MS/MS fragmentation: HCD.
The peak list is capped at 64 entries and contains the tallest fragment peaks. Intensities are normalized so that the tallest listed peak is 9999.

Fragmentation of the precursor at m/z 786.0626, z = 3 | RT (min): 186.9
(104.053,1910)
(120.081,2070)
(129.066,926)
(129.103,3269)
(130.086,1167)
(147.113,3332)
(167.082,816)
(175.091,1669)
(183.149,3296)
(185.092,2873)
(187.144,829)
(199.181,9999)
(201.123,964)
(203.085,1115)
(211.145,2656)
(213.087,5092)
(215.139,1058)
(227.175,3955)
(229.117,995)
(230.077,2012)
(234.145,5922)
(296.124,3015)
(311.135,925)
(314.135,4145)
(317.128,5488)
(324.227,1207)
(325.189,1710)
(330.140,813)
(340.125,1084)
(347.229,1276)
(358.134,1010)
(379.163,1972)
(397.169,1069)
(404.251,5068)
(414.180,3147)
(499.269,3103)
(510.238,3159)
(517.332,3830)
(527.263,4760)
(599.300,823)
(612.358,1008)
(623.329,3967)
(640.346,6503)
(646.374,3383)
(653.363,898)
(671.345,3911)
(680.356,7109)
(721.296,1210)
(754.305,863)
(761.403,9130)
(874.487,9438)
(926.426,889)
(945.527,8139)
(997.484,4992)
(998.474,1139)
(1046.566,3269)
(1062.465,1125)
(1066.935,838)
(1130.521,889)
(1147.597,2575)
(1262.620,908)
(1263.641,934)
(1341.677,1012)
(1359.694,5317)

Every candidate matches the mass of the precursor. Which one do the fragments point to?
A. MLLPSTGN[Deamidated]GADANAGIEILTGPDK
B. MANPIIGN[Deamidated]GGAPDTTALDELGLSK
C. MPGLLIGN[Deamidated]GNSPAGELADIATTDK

(B)

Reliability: firm, 99%
Explained peaks: 147.113 = y1 +K | 234.145 = y2 +S | 347.229 = y3 +L | 404.251 = y4 +G | 517.332 = y5 +L | 646.374 = y6 +E | 761.403 = y7 +D | 874.487 = y8 +L | 945.527 = y9 +A | 1046.566 = y10 +T | 1359.694 = y13 +PDT | 680.356 = y13++ | 203.085 = b2 +MA | 317.128 = b3 +N | 414.180 = b4 +P | 527.263 = b5 +I | 640.346 = b6 +I | 926.426 = b10 | 997.484 = b11 +A | 129.103 = y1-H2O | 130.086 = y1-NH3 | 1341.677 = y13-H2O | 671.345 = y13-H2O++ | 510.238 = b5-NH3 | 623.329 = b6-NH3 | 175.091 = a2 | 499.269 = a5 | 612.358 = a6 | 129.066 = internal-GA | 183.149 = internal-PI-CO | 185.092 = internal-PD-CO | 199.181 = internal-II-CO | 201.123 = internal-LS | 211.145 = internal-PI | 213.087 = internal-PD | 227.175 = internal-II | 229.117 = internal-LD | 230.077 = internal-GN[Deamidated]G | 296.124 = internal-PDT-H2O | 314.135 = internal-PDT | 324.227 = internal-PII | 325.189 = internal-NPI | 599.300 = internal-PDTTAL | 104.053 = imm M